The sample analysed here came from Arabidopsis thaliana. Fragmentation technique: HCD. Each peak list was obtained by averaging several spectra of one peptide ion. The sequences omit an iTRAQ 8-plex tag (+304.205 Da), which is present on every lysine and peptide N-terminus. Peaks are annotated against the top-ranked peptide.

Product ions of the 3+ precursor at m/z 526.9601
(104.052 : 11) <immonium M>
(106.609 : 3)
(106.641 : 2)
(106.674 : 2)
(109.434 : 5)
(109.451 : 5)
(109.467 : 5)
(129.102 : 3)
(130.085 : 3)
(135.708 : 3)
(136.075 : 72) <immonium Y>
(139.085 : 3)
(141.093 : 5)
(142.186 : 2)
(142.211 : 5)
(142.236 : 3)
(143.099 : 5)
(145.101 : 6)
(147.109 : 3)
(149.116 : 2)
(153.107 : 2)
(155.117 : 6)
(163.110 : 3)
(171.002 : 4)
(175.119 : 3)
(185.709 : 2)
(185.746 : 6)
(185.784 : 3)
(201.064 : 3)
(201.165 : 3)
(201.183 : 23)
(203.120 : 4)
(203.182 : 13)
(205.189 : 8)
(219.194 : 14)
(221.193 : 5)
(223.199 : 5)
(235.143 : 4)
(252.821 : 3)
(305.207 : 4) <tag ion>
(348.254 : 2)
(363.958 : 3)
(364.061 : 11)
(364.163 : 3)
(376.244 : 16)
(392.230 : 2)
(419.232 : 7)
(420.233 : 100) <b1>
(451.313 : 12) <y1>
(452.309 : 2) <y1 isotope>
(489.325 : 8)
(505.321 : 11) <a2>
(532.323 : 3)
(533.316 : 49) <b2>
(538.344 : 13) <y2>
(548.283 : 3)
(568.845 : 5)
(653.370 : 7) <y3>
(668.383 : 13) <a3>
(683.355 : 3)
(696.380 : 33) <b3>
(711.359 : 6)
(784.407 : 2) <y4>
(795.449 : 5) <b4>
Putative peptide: DIYVMDSK - 0.99
PTMs: only the fixed ones; Formula: C56[13C]14H115N15[15N]2O21S; Calculated monoisotopic mass: 1577.8585 Da; Share of listed intensity explained: 57%; Protein: Small ribosomal subunit protein uS5c (rps5, P93014); Residues: 120-127